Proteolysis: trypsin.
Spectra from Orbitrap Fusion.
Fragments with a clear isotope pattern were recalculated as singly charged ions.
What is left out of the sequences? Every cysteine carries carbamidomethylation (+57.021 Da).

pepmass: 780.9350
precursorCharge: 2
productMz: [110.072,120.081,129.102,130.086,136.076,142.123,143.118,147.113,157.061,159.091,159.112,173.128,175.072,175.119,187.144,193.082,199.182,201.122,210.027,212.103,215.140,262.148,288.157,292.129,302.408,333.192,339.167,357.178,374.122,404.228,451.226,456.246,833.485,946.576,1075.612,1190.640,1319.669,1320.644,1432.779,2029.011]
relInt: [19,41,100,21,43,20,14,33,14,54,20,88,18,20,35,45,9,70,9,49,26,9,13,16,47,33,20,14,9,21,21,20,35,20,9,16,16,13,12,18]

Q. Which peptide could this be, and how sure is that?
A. KLEDELGVLIFER
Estimated confidence: 0.99

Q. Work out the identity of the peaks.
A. imm(F) = 120.081; y1 = 175.119; y3 = 451.226; y7 = 833.485; y8 = 946.576; y9 = 1075.612; y10 = 1190.640; y11 = 1319.669; y12 = 1432.779

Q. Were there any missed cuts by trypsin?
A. 1 missed: after K1.

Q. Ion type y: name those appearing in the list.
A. y1, y3, y7, y8, y9, y10, y11 and y12.

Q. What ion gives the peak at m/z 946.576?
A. m/z 946.576, ion y8, the last 8 residues (LGVLIFER), charge 1+.